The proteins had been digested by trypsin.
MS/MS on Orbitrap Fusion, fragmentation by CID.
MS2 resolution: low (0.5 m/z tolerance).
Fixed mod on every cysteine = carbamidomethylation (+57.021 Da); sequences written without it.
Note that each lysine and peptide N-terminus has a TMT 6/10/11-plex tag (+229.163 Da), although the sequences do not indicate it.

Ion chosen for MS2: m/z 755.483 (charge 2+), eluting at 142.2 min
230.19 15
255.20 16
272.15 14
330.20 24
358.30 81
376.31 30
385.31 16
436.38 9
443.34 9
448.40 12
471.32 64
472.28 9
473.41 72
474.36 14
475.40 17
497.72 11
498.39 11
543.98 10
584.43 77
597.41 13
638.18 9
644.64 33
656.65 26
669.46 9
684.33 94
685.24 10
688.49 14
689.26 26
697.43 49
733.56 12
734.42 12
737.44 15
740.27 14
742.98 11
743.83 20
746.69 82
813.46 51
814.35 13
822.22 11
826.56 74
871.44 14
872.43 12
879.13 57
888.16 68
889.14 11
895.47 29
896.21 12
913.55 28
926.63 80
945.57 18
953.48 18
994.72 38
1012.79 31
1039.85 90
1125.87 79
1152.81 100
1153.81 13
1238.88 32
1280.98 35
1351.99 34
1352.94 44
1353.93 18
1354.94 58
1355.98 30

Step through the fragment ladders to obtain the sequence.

The precursor has m/z 755.483 and charge 2+, which gives a neutral mass of 1508.951 Da.

y-ion ladder, read starting at the C-terminus, from H2O plus a proton (19.018):
y2 272.15: +253.13 = perhaps P + R (order unknown)
y3 385.31: +113.16 = L/I
y4 498.39: +113.08 = L/I
y5 597.41: +99.02 = V
y6 684.33: +86.92 = S
y7 813.46: +129.13 = E
y8 926.63: +113.17 = L/I
y9 1039.85: +113.22 = L/I
y10 1152.81: +112.96 = L/I
What remains between the final y ion and the whole peptide (MH+)? 357.15 = Q with the terminal +229.16

b series, N-terminal end first, starting from the mass of a proton (1.007):
b1 358.30: +357.29 = Q with the terminal +229.16
b2 471.32: +113.02 = L/I
b3 584.43: +113.11 = L/I
b4 697.43: +113.00 = L/I
b5 826.56: +129.13 = E
b6 913.55: +86.99 = S
b7 1012.79: +99.24 = V
b8 1125.87: +113.08 = L/I
b9 1238.88: +113.01 = L/I
MH+ minus water minus the last b ion: 253.07 = perhaps P + R (order unknown)

Putting the steps together: QLLLESVLL(253.13 Da). This is not a full sequence. Any L could be I.

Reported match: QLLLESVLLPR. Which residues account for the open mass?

- PR: calculated 253.154, observed 253.13
The peptide's calculated mass is 1508.949 Da.

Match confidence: secure, 99%
Peak annotations:
| m/z | ion |
|---|---|
| 272.15 | y2 |
| 385.31 | y3 |
| 498.39 | y4 |
| 597.41 | y5 |
| 684.33 | y6 |
| 813.46 | y7 |
| 926.63 | y8 |
| 1039.85 | y9 |
| 1152.81 | y10 |
| 358.30 | b1 |
| 471.32 | b2 |
| 584.43 | b3 |
| 697.43 | b4 |
| 826.56 | b5 |
| 913.55 | b6 |
| 1012.79 | b7 |
| 1125.87 | b8 |
| 1238.88 | b9 |
| 255.20 | y2-NH3 |
| 895.47 | b6-H2O |
| 994.72 | b7-H2O |
| 330.20 | a1 |
| 443.34 | a2 |
| 669.46 | a4 |
| 746.69 | precursor-H2O++ |
| 472.28 | b2 isotope |
| 685.24 | y6 isotope |
| 814.35 | y7 isotope |
| 1153.81 | y10 isotope |